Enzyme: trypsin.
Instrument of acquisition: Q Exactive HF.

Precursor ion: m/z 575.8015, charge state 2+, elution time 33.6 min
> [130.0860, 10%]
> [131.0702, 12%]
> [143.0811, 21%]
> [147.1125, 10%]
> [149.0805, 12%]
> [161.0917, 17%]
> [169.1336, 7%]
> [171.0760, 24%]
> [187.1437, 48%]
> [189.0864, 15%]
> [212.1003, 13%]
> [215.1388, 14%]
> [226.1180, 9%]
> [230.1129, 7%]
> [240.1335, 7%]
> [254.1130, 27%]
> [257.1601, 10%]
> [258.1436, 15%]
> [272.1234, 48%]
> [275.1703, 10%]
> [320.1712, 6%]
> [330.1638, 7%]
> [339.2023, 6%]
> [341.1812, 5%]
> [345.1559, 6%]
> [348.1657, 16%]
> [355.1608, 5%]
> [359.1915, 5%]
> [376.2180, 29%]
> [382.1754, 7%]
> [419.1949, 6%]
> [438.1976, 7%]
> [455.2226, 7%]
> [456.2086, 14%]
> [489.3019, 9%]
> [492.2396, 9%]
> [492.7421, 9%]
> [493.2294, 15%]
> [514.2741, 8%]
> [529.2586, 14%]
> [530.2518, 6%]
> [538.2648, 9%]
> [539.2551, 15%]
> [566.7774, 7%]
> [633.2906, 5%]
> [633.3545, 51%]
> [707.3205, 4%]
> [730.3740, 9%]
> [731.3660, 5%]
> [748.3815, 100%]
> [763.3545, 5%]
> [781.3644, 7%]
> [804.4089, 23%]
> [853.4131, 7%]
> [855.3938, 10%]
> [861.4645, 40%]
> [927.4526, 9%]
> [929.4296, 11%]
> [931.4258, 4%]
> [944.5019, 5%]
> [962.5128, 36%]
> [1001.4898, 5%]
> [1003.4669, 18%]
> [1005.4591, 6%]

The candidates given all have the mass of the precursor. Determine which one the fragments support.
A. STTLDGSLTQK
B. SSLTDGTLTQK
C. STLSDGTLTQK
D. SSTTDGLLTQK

Best fit: A

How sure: 99%
Annotation: 130.09 y1-NH3 | 147.11 y1 | 161.09 a2 | 171.08 b2-H2O | 187.14 int TL-CO | 189.09 b2 | 212.10 int TQ-H2O | 215.14 int TL | 230.11 int TQ | 257.16 y2-H2O | 258.14 y2-NH3 | 272.12 b3-H2O | 275.17 y2 | 330.16 int TLD | 359.19 y3-NH3 | 376.22 y3 | 489.30 y4 | 633.35 y6 | 730.37 y7-H2O | 748.38 y7 | 861.46 y8 | 944.50 y9-H2O | 962.51 y9